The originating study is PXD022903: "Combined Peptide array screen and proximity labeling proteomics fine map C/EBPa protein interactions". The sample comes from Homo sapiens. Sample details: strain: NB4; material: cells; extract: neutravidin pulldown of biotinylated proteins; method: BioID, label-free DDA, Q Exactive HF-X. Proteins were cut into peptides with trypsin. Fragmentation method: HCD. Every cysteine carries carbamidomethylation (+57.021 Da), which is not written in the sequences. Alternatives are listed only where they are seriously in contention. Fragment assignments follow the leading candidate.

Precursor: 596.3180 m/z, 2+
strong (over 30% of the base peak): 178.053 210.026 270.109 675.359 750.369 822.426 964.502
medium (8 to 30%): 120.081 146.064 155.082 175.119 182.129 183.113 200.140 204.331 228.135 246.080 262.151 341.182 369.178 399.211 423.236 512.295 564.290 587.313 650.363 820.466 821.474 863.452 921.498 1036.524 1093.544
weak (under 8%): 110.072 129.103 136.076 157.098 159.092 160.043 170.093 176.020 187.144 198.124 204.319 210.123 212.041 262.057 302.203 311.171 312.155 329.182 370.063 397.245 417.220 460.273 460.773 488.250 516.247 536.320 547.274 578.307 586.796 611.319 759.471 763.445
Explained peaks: 175.119: y(1)+ | 417.220: y(3)+ | 564.290: y(4)+ | 750.369: y(5)+ | 863.452: y(6)+ | 964.502: y(7)+ | 228.135: b(2)+ | 329.182: b(3)+ | 399.211: y(3)-H2O+ | 210.123: b(2)-H2O+ | 311.171: b(3)-H2O+ | 312.155: b(3)-NH3+ | 611.319: b(5)-NH3+ | 200.140: a(2)+ | 587.313: prec-H2O++ | 120.081: imm F | 159.092: imm W
Assignment: QVTIWFQNR [near certain]
Modified residues: none; Precursor mass error: +1.5 ppm; Intensity explained: 28%; Cleavages seen: 6 of 8; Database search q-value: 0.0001; Observed mass: 1190.621 Da